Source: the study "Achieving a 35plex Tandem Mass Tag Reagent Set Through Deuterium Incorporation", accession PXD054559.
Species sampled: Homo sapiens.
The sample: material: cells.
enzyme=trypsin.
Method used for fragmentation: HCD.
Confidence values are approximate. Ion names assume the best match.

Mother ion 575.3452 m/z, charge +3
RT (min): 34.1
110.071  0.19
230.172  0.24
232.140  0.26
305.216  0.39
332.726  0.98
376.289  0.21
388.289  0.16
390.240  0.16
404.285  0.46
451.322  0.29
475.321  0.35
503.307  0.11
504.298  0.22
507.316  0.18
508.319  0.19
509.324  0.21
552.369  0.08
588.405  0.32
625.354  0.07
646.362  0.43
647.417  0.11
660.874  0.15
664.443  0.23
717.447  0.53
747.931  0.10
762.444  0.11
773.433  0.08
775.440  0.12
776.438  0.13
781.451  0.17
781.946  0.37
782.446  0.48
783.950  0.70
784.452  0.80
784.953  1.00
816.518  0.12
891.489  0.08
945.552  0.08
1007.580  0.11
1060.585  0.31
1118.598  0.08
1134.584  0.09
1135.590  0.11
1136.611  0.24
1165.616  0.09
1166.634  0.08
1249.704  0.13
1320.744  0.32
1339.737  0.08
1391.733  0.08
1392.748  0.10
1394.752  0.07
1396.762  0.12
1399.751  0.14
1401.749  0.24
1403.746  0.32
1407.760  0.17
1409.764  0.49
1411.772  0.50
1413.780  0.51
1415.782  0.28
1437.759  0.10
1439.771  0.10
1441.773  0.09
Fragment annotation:
y1 +K[TMTpro] 451.322
y3 +GR 664.443
y3²⁺ 332.726
y4²⁺ +D 390.240
y6 +VE 1007.580
y6²⁺ 504.298
y7 +E 1136.611
y8 +L 1249.704
y8²⁺ 625.354
y9 +A 1320.744
y9²⁺ 660.874
b1 +[TMTpro]-V 404.285
b2 +A 475.321
b3 +L 588.405
b4 +E 717.447
b5 +V 816.518
b6 +E 945.552
b7 +D 1060.585
y3-NH3 647.417
y4-NH3 762.444
y5-NH3 891.489
y7-H2O 1118.598
a1 376.289
cleaved tag 305.216
First choice: [TMTpro]-VALEVEDGRK[TMTpro]
Reliability: confident
Modified residues: a TMTpro tag on the N-terminus and a TMTpro tag on K10; Chemical formula: C63[13C]14H132N16[15N]4O23; Precursor mass error: +0.7 ppm; Matched intensity: 38%; Backbone bonds with an ion: 8 of 9; Neutral mass: 1723.014 Da; Stretches of unproven order: G8-R9